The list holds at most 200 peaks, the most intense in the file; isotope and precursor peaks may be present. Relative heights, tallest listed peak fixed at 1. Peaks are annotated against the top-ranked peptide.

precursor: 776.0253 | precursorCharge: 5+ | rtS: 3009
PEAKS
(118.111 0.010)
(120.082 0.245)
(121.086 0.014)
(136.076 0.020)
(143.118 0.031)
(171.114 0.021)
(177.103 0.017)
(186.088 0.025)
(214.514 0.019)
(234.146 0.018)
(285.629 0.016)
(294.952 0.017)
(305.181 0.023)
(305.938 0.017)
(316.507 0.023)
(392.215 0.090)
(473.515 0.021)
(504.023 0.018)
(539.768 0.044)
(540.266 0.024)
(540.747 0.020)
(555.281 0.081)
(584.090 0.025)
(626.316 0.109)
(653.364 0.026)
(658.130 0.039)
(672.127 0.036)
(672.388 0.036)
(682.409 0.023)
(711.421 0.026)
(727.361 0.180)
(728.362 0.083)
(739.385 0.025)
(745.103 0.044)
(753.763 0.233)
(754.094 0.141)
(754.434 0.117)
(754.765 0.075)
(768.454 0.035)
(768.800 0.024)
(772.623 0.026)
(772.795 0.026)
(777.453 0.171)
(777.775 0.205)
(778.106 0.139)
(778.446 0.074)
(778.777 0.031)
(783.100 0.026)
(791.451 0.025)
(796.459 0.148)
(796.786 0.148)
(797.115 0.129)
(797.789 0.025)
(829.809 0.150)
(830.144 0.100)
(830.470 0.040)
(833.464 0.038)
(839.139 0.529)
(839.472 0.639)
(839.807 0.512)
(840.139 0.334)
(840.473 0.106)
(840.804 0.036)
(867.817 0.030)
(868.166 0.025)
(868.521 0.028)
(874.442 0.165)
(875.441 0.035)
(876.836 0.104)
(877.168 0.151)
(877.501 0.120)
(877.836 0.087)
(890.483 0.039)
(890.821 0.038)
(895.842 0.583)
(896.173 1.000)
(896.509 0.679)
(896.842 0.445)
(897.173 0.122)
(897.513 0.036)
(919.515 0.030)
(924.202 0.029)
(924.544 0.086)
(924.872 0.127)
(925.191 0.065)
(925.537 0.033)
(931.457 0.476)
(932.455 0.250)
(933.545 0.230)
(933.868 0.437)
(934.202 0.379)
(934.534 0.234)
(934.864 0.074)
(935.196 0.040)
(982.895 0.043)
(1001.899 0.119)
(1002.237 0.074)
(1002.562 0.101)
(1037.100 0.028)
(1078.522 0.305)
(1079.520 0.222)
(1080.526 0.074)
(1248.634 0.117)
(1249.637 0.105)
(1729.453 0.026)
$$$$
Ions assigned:
- 120.082: Imm-F
- 121.086: Imm-F iso1
- 136.076: Imm-Y
- 143.118: a2
- 171.114: b2
- 186.088: int GQ
- 234.146: y2
- 305.181: y3
- 392.215: y4
- 539.768: y10²⁺
- 540.266: y10²⁺ iso1
- 555.281: y5
- 626.316: y6
- 727.361: y7
- 728.362: y7 iso1
- 753.763: b20³⁺
- 754.094: b20³⁺ iso1
- 754.434: b20³⁺ iso2
- 754.765: b20³⁺ iso3
- 772.623: precursor-NH3⁵⁺
- 796.459: b22³⁺
- 796.786: b22³⁺ iso1
- 797.115: b22³⁺ iso2
- 839.139: b23³⁺
- 839.472: b23³⁺ iso1
- 839.807: b23³⁺ iso2
- 840.139: b23³⁺ iso3
- 874.442: y8
- 875.441: y8 iso1
- 876.836: b24³⁺
- 877.168: b24³⁺ iso1
- 877.501: b24³⁺ iso2
- 877.836: b24³⁺ iso3
- 895.842: b25³⁺
- 896.173: b25³⁺ iso1
- 896.509: b25³⁺ iso2
- 896.842: b25³⁺ iso3
- 931.457: y9
- 932.455: y9 iso1
- 933.545: b26³⁺
- 1078.522: y10
- 1079.520: y10 iso1
- 1080.526: y10 iso2
- 1248.634: y12
- 1249.637: y12 iso1
Best match: AVITTMKERRVGRIVFVSSQAGQLGLFGFTAYSASK - 90%
Mods: none
Precursor error: +0.5 ppm
Intensity explained: 70%
From protein: 3-ketodihydrosphingosine reductase (KDSR, Q06136)
Residues: 155-190
Organism: Homo sapiens
Neutral mass: 3875.090 Da
Order taken from the database: A1-V2, I3-Q20, A21-G22, S35-K36

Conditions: The sample originates from Homo sapiens. Proteins were cut into peptides with trypsin. How were the ions fragmented? By HCD.